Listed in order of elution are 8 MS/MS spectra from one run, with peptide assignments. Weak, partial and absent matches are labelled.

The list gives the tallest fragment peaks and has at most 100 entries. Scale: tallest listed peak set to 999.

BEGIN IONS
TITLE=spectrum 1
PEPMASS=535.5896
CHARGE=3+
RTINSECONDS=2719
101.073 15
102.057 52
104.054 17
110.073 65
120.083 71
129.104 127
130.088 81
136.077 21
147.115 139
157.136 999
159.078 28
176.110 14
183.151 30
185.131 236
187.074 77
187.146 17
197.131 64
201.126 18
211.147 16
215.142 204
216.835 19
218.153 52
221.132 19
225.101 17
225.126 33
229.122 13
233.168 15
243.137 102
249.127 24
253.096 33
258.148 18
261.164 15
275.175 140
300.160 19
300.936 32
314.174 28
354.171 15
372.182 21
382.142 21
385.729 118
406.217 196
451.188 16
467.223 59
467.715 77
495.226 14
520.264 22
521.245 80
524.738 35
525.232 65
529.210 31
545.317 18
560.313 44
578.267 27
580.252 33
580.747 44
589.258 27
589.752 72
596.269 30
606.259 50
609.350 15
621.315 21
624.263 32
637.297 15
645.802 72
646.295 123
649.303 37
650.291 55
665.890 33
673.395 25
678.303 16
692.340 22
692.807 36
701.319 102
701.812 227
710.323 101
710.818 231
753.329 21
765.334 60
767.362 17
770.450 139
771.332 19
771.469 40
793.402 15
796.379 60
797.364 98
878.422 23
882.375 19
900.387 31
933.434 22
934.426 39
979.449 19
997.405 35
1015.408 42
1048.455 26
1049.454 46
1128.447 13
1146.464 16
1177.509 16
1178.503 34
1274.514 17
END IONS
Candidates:
1) AIELEDHFEN[Deamidated]MGAK, 98%
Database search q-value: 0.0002 | Stretches of unproven order: none
Interpreted peaks: 157.136 [a2+], 185.131 [b2+], 710.818 [y12++], 701.812 [y12-H2O++], 215.142 [internal-IE-CO], 406.217 [y4+], 275.175 [y3+], 147.115 [y1+], 129.104 [y1-H2O+], 646.295 [y11++], 243.137 [internal-IE], 797.364 [y7+], 130.088 [y1-NH3+], 521.245 [y5+], 467.715 [y8++], 589.752 [y10++], 120.083 [imm. F], 110.073 [imm. H], 525.232 [y9++], 650.291 [y6+], 102.057 [imm. E], 218.153 [y2+], 1049.454 [y9+], 580.747 [y10-H2O++], 934.426 [y8+], 1178.503 [y10+], 225.126 [internal-IE-H2O], 253.096 [internal-DH], 529.210 [internal-EDHF], 314.174 [b3+], 372.182 [internal-ELE], 382.142 [internal-EDH], 201.126 [y2-NH3+], 258.148 [y3-NH3+], 225.101 [internal-DH-CO], 767.362 [y13++], 104.054 [imm. M], 637.297 [y11-H2O++], 354.171 [internal-ELE-H2O], 495.226 [internal-LEDH]

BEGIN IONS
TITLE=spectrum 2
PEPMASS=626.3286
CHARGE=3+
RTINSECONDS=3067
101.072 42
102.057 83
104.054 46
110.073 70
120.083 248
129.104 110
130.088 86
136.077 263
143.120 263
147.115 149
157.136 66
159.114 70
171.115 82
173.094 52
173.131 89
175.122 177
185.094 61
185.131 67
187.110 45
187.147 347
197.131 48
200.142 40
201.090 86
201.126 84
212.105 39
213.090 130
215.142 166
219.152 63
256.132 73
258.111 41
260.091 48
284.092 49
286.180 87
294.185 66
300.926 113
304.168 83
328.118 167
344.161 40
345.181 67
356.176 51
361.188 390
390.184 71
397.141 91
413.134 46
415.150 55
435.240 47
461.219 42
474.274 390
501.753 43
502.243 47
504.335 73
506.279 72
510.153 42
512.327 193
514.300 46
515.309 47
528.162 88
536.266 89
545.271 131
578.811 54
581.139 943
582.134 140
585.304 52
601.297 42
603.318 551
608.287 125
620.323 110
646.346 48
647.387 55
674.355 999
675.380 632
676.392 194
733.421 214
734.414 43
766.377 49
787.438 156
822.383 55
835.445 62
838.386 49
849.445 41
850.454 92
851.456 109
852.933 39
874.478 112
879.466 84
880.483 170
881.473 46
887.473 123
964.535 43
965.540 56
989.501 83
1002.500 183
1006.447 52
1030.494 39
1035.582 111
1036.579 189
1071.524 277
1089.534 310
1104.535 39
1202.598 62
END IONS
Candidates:
1) LRLEYPDDSLAELGER as its M+1 isotope, 99%
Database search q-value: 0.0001 | Stretches of unproven order: L1-E4
Interpreted peaks: 674.355 [y6+], 603.318 [y5+], 361.188 [y3+], 474.274 [y4+], 1089.534 [b9+], 1071.524 [b9-H2O+], 143.120 [internal-LG-CO], 136.077 [imm. Y], 512.327 [b4+], 1002.500 [b8+], 175.122 [y1+], 328.118 [internal-PDD], 787.438 [y7+], 545.271 [b9++], 213.090 [internal-PD], 887.473 [b7+], 874.478 [y8+], 620.323 [precursor-NH3+++], 173.131 [internal-SL-CO], 536.266 [b9-H2O++], 201.090 [internal-AE], 201.126 [internal-SL], 304.168 [y2+], 989.501 [y9+], 102.057 [imm. E], 171.115 [internal-LG], 185.131 [internal-LA], 157.136 [internal-LA-CO], 185.094 [internal-PD-CO], 415.150 [internal-PDDS], 585.304 [y5-H2O+], 173.094 [internal-AE-CO], 435.240 [b7-H2O++], 501.753 [b8++], 601.297 [y11++], 344.161 [y3-NH3+], 1104.535 [y10+]

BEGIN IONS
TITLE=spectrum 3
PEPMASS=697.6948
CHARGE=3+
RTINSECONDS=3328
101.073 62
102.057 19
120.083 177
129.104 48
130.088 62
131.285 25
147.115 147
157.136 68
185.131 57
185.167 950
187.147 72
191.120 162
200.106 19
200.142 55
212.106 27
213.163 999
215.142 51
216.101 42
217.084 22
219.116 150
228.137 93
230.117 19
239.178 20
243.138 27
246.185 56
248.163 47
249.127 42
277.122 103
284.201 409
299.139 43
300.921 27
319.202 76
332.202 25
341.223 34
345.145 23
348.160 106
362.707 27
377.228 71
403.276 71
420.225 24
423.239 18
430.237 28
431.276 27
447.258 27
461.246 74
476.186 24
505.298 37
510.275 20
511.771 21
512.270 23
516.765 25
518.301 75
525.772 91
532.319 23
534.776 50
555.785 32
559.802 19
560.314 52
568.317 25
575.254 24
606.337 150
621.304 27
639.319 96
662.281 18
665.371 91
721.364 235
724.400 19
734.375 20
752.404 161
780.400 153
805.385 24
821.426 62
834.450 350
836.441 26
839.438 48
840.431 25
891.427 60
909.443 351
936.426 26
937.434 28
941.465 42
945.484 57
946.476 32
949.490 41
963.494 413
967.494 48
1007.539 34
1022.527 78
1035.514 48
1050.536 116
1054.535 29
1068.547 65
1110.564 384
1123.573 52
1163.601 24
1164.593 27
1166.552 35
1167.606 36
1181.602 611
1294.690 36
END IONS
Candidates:
1) ALTHSEISQTIEDFAQATK as its M+1 isotope, 99%
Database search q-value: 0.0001 | Stretches of unproven order: A1-L2, T3-H4
Interpreted peaks: 909.443 [y8+], 120.083 [imm. F], 752.404 [b7+], 780.400 [y7+], 147.115 [y1+], 1050.536 [b10-H2O+], 639.319 [b6+], 525.772 [b10-H2O++], 665.371 [y6+], 1022.527 [y9+], 319.202 [y3+], 518.301 [y5+], 157.136 [a2+], 1068.547 [b10+], 821.426 [b8-H2O+], 130.088 [y1-NH3+], 101.073 [imm. Q], 891.427 [y8-H2O+], 185.131 [b2+], 1123.573 [y10+], 534.776 [b10++], 839.438 [b8+], 129.104 [y1-H2O+], 967.494 [b9+], 248.163 [y2+], 949.490 [b9-H2O+], 430.237 [y4-NH3+], 1164.593 [b11-NH3+], 447.258 [y4+], 621.304 [b6-H2O+], 420.225 [b8++], 512.270 [y9++ M+1], 511.771 [y9++], 510.275 [b5+], 102.057 [imm. E], 423.239 [b4+]

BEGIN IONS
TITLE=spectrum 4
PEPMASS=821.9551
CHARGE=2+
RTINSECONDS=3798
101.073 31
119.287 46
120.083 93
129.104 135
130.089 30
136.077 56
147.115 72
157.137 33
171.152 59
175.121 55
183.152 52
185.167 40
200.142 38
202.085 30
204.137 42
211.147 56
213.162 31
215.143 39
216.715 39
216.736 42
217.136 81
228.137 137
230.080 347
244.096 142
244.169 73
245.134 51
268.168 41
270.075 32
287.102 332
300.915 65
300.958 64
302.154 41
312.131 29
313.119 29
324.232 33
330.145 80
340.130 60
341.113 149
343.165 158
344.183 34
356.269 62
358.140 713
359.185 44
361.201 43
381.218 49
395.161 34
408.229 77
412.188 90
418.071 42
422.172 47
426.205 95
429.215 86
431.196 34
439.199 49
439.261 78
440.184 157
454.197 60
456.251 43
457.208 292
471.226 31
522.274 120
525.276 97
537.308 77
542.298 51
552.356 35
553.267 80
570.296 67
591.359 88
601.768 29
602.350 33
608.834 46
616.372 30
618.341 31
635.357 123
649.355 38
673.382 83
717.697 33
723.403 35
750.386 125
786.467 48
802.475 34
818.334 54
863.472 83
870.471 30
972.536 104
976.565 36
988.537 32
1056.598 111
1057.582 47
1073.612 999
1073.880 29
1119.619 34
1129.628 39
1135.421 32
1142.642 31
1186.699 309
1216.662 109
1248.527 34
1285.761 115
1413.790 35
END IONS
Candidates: unassigned

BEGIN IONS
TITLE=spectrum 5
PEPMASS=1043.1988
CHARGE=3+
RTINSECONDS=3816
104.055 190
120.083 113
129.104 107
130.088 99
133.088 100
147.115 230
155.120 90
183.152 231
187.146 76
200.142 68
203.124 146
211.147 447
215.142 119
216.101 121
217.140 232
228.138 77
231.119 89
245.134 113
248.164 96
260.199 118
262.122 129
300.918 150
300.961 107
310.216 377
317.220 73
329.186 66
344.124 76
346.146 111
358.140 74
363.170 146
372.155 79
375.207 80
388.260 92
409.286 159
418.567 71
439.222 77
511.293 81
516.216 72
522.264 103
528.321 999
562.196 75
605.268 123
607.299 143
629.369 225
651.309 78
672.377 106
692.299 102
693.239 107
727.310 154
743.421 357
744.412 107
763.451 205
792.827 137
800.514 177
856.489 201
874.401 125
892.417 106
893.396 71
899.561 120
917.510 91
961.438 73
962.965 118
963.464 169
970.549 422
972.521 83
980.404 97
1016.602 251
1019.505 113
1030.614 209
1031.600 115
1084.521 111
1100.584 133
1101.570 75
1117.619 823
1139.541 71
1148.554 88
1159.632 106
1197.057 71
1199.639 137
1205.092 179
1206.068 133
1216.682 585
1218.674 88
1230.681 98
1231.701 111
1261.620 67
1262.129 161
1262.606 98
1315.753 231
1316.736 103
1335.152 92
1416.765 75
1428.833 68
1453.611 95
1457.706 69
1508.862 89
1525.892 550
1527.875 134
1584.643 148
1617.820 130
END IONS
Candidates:
1) VMDSTASSLSMDNNM[Oxidation]PLVVFNLNTPGNLK as its M+2 isotope, 90%
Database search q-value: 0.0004 | Stretches of unproven order: V1-M2, S4-A6, S8-L9, S10-N14, P25-N27
Interpreted peaks: 528.321 [y5+], 1117.619 [y10+], 1216.682 [y11+], 1525.892 [y14+], 211.147 [internal-PL], 970.549 [y9+], 310.216 [internal-PLV], 743.421 [y7+], 183.152 [internal-PL-CO], 1315.753 [y12+], 147.115 [y1+], 629.369 [y6+], 763.451 [y14++], 856.489 [y8+], 104.055 [imm. M], 409.286 [internal-PLVV], 203.124 [a2+], 1100.584 [y10-NH3+], 262.122 [internal-FN], 874.401 [b9-H2O+], 605.268 [b6+], 216.101 [internal-NT], 260.199 [y2+], 120.083 [imm. F], 346.146 [b3+], 129.104 [y1-H2O+], 892.417 [b9+], 692.299 [b7+], 130.088 [y1-NH3+], 1453.611 [b14+], 1508.862 [y14-NH3+], 231.119 [b2+], 511.293 [y5-NH3+], 375.207 [internal-FNL], 228.138 [internal-NL], 344.124 [internal-DNN], 961.438 [b10-H2O+], 516.216 [b5-H2O+], 200.142 [internal-NL-CO], 1428.833 [y13+], 329.186 [internal-LNT]

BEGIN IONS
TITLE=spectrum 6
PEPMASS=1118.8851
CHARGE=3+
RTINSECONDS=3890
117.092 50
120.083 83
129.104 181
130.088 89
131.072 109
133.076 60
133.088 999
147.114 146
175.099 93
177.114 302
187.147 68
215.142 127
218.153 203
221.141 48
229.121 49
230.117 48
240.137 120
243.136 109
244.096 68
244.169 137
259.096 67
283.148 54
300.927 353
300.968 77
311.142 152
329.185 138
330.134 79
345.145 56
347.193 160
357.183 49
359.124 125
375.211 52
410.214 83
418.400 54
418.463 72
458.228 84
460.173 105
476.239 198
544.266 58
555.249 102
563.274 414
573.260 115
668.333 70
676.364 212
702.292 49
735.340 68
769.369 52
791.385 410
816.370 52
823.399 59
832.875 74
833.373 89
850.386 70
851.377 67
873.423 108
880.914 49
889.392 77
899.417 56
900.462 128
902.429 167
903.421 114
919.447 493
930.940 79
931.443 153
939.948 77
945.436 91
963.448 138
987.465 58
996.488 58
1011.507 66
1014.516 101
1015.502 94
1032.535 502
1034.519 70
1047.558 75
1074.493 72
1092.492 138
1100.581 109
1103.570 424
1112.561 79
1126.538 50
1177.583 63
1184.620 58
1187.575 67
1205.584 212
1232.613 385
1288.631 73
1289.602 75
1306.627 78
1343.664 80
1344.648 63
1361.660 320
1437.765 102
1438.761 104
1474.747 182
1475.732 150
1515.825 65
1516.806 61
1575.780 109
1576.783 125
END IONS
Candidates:
1) EKFSNEDIELTQDDLTLEEALQDLSEEAK as its M+2 isotope, 99%
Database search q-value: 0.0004 | Stretches of unproven order: E1-E6, D7-I8, Q12-D14
Interpreted peaks: 1032.535 [y9+], 919.447 [y8+], 1103.570 [y10+], 563.274 [y5+], 791.385 [y7+], 1232.613 [y11+], 1361.660 [y12+], 676.364 [y6+], 1205.584 [b10+], 218.153 [y2+], 476.239 [y4+], 1474.747 [y13+], 129.104 [y1-H2O+], 902.429 [y8-NH3+], 347.193 [y3+], 931.443 [b16-NH3++], 147.114 [y1+], 1092.492 [b9+], 329.185 [y3-H2O+], 963.448 [b8+], 215.142 [internal-LT], 359.124 [internal-NED], 1576.783 [y14+ M+1], 240.137 [b2-H2O+], 243.136 [internal-IE], 1575.780 [y14+], 460.173 [internal-TQDD], 1014.516 [y9-H2O+], 1015.502 [y9-NH3+], 945.436 [b8-H2O+], 130.088 [y1-NH3+], 833.373 [b14++ M+1], 458.228 [y4-H2O+], 120.083 [imm. F], 1343.664 [y12-H2O+], 930.940 [b16-H2O++], 330.134 [internal-EEA], 1306.627 [b11+], 939.948 [b16++], 1289.602 [b11-NH3+], 832.875 [b14++], 1288.631 [b11-H2O+], 1074.493 [b9-H2O+], 187.147 [internal-LT-CO], 244.096 [internal-NE], 735.340 [b6+], 1187.575 [b10-H2O+], 259.096 [internal-EE], 1177.583 [a10+], 1344.648 [y12-NH3+], 996.488 [b17++], 987.465 [b17-H2O++], 345.145 [internal-TQD], 229.121 [internal-DI], 880.914 [b15-NH3++], 357.183 [internal-LQD], 230.117 [internal-TQ]

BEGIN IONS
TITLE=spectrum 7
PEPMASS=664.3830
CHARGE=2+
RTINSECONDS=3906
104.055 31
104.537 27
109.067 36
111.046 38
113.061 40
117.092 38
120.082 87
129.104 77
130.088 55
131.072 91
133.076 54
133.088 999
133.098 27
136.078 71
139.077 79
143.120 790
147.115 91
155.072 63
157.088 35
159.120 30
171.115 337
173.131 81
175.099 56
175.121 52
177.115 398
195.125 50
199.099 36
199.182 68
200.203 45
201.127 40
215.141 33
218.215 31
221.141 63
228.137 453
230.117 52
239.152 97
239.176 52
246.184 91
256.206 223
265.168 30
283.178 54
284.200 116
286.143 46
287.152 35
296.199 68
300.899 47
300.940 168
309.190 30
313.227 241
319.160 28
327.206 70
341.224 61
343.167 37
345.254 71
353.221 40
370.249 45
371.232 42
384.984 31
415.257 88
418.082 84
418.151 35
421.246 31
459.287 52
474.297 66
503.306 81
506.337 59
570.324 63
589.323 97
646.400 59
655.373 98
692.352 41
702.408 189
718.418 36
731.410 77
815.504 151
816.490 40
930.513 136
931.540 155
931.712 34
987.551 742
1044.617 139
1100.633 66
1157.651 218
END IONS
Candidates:
1) GLGLGDLLDEVVK, 99%
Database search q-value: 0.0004 | Termini: one end was not made by the enzyme | Stretches of unproven order: G1-L2
Interpreted peaks: 143.120 [a2+], 987.551 [y9+], 228.137 [b3+], 171.115 [b2+], 313.227 [a4+], 1157.651 [y11+], 702.408 [y6+], 815.504 [y7+], 930.513 [y8+], 284.200 [internal-LGL], 655.373 [precursor-H2O++], 589.323 [y5+], 147.115 [y1+], 246.184 [y2+], 129.104 [y1-H2O+], 345.254 [y3+], 474.297 [y4+], 1100.633 [y10+], 570.324 [y11-H2O++], 341.224 [b4+], 130.088 [y1-NH3+], 286.143 [internal-LGD], 343.167 [internal-GLGD]

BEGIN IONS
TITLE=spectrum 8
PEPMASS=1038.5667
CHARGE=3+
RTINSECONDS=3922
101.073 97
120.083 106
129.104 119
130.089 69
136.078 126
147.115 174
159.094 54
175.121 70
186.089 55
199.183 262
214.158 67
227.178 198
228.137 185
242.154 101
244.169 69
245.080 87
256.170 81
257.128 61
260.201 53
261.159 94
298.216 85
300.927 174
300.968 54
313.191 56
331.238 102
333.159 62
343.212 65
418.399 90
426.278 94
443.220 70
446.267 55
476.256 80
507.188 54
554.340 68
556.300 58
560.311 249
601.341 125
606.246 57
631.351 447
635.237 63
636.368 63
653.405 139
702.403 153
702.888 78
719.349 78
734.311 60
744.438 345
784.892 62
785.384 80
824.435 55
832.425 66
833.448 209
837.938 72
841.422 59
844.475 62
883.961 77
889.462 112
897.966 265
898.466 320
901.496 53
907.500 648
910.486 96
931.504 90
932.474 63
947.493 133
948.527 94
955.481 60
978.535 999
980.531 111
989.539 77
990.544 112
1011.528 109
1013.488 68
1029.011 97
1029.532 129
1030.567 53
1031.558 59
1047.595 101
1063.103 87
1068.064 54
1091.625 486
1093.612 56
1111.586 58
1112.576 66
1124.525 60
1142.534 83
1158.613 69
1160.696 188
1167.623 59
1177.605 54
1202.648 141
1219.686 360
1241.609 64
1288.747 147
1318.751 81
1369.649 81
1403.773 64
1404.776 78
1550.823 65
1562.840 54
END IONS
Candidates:
1) LLAQQVGTHVLQDFDEVQIAYLANDALK as its M+1 isotope, 99%
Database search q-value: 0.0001 | Stretches of unproven order: G7-H9
Interpreted peaks: 978.535 [y9+], 907.500 [y8+], 1091.625 [y10+], 631.351 [y6+], 1219.686 [y11+], 744.438 [y7+], 898.466 [b16++ M+1], 897.966 [b16++], 199.183 [a2+], 560.311 [y5+], 833.448 [b15++], 227.178 [b2+], 1160.696 [b11+], 228.137 [internal-QV], 147.115 [y1+], 702.403 [b13++], 1288.747 [b12+], 1202.648 [y11-NH3+], 653.405 [b6+], 947.493 [b17++], 136.078 [imm. Y], 601.341 [y11-H2O++], 129.104 [y1-H2O+], 889.462 [b16-NH3++], 1011.528 [b18++], 120.083 [imm. F], 331.238 [y3+], 1047.595 [b10+], 242.154 [internal-LQ], 101.073 [imm. Q], 948.527 [b9+], 426.278 [b4+], 931.504 [b9-NH3+], 245.080 [internal-DE], 298.216 [b3+], 1318.751 [y12+], 476.256 [internal-QIAY], 1404.776 [b13+ M+1], 130.089 [y1-NH3+], 554.340 [b5+], 214.158 [internal-LQ-CO], 1403.773 [b13+], 257.128 [internal-QQ], 313.191 [internal-LAQ], 186.089 [internal-AN], 824.435 [b15-H2O++], 446.267 [y4+], 1562.840 [y14+], 1068.064 [b19++], 260.201 [y2+], 1030.567 [b10-NH3+]

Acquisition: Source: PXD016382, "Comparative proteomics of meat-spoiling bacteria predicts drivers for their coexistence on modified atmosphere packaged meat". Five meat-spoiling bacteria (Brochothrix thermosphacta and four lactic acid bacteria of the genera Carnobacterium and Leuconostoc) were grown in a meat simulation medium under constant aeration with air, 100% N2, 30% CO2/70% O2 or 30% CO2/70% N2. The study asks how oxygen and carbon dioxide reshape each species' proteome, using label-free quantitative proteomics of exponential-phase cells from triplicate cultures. Sample details: material: bacterial cells; medium: meat simulation medium; time: exponential growth phase. The proteins underwent trypsin digestion. Measured on Q Exactive HF-X (HCD).